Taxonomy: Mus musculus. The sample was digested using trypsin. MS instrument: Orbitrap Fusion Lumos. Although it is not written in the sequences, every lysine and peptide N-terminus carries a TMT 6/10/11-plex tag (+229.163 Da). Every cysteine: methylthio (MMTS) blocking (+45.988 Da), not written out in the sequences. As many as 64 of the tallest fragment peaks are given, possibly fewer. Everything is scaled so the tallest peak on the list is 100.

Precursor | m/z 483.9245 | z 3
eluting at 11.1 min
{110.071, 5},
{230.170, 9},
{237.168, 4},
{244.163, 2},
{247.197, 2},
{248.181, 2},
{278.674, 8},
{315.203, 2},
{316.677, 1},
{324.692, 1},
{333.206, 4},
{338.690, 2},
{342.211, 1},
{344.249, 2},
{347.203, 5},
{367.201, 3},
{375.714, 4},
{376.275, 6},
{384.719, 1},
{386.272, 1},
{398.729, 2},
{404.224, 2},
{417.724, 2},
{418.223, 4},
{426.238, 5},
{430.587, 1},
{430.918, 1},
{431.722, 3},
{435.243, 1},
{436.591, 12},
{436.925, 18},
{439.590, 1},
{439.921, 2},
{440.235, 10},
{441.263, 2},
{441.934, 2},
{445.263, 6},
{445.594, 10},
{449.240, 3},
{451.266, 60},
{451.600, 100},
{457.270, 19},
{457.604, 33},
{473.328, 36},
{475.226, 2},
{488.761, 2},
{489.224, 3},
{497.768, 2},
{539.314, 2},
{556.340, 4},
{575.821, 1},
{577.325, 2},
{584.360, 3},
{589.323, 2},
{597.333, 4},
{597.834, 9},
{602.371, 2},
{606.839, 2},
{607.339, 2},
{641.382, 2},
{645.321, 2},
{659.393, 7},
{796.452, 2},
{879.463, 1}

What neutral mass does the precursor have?
(m/z − 1.00728) × 3 = 1448.752 Da.

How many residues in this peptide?
8 residues long.

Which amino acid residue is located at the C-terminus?
K, that is, lysine.

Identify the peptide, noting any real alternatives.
{"RTS(+79.97)HGEPK": "85%", "RT(+79.97)SHGEPK": "10%"}

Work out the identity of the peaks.
y1	376.275
y2	473.328
y2^2	237.168
y3	602.371
y4	659.393
y5	796.452
y5^2	398.729
b1	386.272
b2^2	244.163
b6^2	489.224
y3-18	584.360
y4-18	641.382
b3-98	556.340
b3-98^2	278.674
b4-98^2	347.203
b5-98^2	375.714
b6-98	879.463
b6-98^2	440.235
b7-98^2	488.761
parent-98^3	451.266
imm(H)	110.071
cleaved tag	230.170